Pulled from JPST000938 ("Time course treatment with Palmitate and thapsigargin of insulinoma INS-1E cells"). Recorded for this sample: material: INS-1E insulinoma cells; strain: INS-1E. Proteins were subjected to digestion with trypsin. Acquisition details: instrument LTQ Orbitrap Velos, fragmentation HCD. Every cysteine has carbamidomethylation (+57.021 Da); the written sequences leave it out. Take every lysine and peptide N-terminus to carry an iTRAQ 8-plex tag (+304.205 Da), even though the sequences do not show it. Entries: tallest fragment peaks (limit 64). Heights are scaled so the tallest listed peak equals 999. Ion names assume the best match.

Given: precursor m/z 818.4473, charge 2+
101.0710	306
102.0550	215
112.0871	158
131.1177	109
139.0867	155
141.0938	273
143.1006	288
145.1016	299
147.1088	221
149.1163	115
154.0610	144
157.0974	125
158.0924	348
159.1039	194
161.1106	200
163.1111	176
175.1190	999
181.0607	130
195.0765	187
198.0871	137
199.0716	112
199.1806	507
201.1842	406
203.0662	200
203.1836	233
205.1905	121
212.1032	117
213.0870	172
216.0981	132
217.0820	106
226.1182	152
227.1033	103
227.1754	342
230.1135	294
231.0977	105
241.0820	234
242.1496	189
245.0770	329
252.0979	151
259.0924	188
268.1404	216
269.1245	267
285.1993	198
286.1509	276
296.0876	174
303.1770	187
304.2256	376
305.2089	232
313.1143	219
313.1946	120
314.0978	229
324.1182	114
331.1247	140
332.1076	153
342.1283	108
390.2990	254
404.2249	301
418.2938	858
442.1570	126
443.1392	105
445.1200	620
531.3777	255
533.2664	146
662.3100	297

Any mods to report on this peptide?
The answer is no.

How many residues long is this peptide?
Residues: 11.

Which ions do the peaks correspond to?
{"175.1190": "y1 +R", "303.1770": "y2 +Q", "404.2249": "y3 +T", "533.2664": "y4 +E", "662.3100": "y5 +E", "418.2938": "b1 +I", "531.3777": "b2 +L", "158.0924": "y1-17", "286.1509": "y2-17", "390.2990": "a1", "313.1143": "internal-QSD-18", "314.0978": "internal-SDE-18", "331.1247": "internal-QSD", "332.1076": "internal-SDE", "101.0710": "immonium Q", "102.0550": "immonium E", "112.0871": "immonium R-17", "305.2089": "tag ion"}

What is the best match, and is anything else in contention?
1. ILIQSDEETQR (prob. 0.99)

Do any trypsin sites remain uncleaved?
Zero.

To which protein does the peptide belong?
Uracil phosphoribosyltransferase homolog (Uprt, A0A8I6G3Q5, Rattus norvegicus), residues 207 to 217.

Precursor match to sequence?
The calculated m/z equals 818.4464; accordingly, the error equals +1.1 ppm.